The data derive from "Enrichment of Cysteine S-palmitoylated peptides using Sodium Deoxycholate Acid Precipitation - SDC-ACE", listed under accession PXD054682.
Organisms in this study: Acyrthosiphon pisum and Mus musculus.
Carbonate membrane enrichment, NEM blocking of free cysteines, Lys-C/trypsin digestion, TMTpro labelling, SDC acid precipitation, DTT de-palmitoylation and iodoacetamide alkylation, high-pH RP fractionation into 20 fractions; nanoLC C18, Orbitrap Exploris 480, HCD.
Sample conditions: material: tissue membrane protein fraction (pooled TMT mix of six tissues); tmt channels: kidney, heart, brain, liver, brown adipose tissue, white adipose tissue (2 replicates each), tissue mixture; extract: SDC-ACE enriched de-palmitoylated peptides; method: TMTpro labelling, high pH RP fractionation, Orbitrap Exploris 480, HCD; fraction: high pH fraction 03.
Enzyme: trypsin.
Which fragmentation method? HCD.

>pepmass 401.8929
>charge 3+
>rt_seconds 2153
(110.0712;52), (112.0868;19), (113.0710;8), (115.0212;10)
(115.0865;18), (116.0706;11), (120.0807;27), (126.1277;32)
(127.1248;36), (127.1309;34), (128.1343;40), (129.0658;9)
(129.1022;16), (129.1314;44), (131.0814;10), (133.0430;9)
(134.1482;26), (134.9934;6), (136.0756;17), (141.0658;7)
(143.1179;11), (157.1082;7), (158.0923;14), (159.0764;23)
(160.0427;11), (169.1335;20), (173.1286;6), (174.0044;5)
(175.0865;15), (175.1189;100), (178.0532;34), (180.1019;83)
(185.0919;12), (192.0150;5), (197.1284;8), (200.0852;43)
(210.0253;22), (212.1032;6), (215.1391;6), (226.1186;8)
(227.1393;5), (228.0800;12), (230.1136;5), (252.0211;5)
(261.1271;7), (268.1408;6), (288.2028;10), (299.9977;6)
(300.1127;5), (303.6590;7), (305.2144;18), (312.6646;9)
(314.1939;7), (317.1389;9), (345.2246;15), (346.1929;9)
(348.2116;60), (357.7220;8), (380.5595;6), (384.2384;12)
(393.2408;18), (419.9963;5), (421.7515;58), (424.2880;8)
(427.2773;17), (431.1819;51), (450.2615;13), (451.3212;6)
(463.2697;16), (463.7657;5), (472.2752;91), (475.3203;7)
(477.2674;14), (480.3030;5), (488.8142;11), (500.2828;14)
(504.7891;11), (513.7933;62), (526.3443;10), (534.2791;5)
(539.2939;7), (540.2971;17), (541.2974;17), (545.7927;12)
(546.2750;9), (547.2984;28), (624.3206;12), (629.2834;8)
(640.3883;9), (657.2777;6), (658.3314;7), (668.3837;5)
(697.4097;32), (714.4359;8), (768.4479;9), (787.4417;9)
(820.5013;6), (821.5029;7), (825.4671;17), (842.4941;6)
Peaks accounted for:
- 112.0868: immonium R-NH3
- 157.1082: y1-H2O
- 158.0923: y1-NH3
- 175.1189: y1
- 197.1284: b2-CH4SO
- 212.1032: int TGA-H2O
- 230.1136: int TGA
- 261.1271: b2
- 314.1939: y2-NH3
- 357.7220: y6 2+
- 380.5595: precursor-CH4SO 3+
- 393.2408: y7 2+
- 421.7515: y8 2+
- 427.2773: y3-NH3
- 463.2697: y9-H2O 2+
- 463.7657: y9-NH3 2+
- 472.2752: y9 2+
- 513.7933: y10-CH4SO 2+
- 526.3443: y4-NH3
- 545.7927: y10 2+
- 640.3883: y5-NH3
- 697.4097: y6-NH3
- 714.4359: y6
- 768.4479: y7-NH3
- 825.4671: y8-NH3
- 842.4941: y8
Candidate sequences:
#1 LM(+15.99)TGAGNVLRR [very high]
Bond coverage: 6 of 10; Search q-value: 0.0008; Neutral mass: 1202.657 Da